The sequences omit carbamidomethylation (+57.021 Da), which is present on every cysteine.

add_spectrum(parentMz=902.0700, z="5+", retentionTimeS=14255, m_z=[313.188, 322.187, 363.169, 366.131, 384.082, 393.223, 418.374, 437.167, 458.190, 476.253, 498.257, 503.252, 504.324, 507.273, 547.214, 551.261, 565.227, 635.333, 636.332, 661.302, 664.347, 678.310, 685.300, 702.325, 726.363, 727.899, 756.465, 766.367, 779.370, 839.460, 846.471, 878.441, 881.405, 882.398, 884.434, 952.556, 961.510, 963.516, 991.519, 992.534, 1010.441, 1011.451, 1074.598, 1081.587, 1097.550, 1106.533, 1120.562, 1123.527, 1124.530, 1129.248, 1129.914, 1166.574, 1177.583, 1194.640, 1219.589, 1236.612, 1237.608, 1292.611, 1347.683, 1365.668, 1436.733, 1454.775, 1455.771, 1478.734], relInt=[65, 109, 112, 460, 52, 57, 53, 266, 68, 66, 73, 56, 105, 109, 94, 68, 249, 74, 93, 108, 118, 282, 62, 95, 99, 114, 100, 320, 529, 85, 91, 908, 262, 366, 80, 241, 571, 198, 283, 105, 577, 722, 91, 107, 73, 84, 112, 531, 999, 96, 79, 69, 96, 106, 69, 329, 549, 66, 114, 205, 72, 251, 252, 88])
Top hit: GDILYKLSSMKFKDPLKDGEAKIKSDYAQLLEDMQNAFR 0.90
Calculated monoisotopic mass: 4505.2975 Da
Precursor mass error: +3.6 ppm
Matched intensity: 34%
Cleavages seen: 10 of 38
Protein's organism: Homo sapiens
Precursor neutral mass: 4505.314 Da
Residues whose order the peaks leave open: G1-D26, Y27-Q29, F38-R39
Fragment assignments: 313.188 int. AQL; 322.187 y2; 363.169 int. YAQ; 366.131 int. SDY; 393.223 y3; 437.167 int. SDYA; 476.253 int. YAQL; 507.273 y4; 635.333 y5; 766.367 y6; 881.405 y7; 1010.441 y8; 1011.451 y8 isotope; 1123.527 y9; 1219.589 y10-NH3; 1236.612 y10; 1454.775 b26++

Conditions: The sample was sourced from Homo sapiens. Conditions of this sample: material: colon mucosa biopsy (sigmoid); clinical group: ulcerative colitis (non-inflamed tissue); method: nanoLC C18, Q Exactive Plus, positive DDA, label-free. For these spectra the fragmentation method was HCD.